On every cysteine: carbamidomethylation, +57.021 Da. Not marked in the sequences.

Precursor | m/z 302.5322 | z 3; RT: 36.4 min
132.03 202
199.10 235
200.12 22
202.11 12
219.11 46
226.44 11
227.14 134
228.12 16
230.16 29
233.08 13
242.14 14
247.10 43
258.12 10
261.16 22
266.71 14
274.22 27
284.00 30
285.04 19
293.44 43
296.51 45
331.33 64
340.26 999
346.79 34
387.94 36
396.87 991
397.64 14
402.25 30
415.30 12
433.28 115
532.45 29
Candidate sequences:
#1 ILFVGTKK (confidence 98%)
Modifications: none
Cleavages seen: 4 of 7
From protein: Small ribosomal subunit protein uS2 (rpsB, P21464)
Residues: 67-74
Species: Bacillus subtilis
Observed mass: 904.575 Da
Order not shown by the fragments: G5-K8
Explained peaks:
- a(2), 199.10
- b(2), 227.14
- y(6)++, 340.26
- y(7)++, 396.87
- y(4), 433.28
- y(5), 532.45

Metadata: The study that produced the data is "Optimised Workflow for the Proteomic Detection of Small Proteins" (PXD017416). Sample source (organism): Bacillus subtilis subsp. subtilis str. 168. Peptides were produced with trypsin as the protease. The peptide ions were fragmented by CID. MS2 resolution: low (0.5 m/z tolerance).